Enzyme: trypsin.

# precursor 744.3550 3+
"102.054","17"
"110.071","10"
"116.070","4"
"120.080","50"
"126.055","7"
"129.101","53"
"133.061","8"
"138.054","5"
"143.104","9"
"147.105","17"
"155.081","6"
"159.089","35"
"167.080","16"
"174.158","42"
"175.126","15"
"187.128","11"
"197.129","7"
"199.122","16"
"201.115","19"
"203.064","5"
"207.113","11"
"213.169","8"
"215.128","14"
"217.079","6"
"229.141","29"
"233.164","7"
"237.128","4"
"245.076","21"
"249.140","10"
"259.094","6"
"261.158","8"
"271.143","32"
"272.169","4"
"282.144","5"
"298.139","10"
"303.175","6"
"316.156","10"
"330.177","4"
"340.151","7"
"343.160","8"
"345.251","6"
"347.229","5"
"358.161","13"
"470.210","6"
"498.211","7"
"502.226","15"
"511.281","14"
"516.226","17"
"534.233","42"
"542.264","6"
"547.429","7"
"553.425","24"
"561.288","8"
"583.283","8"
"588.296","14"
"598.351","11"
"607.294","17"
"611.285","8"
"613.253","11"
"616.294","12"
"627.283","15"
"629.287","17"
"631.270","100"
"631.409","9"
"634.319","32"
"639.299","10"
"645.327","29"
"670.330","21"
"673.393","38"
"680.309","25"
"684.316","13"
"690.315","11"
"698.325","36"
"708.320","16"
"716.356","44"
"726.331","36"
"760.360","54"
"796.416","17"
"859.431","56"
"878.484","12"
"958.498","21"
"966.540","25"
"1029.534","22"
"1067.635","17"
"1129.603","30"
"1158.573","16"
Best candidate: DSLWQSENLEAVVDQDVQR [0.99]
Mods: none; Calculated mass: 2230.0502 Da; Backbone bonds with an ion: 10 of 18; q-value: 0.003; Measured neutral mass: 2230.043 Da
Peak labels: 102.05 is immonium E | 203.06 is b(2) | 298.14 is b(3)-H2O | 303.18 is y(2) | 316.16 is b(3) | 502.23 is b(4) | 613.25 is b(5)-NH3 | 645.33 is y(5) | 760.36 is y(6) | 859.43 is y(7) | 958.50 is y(8) | 1029.53 is y(9) | 1158.57 is y(10)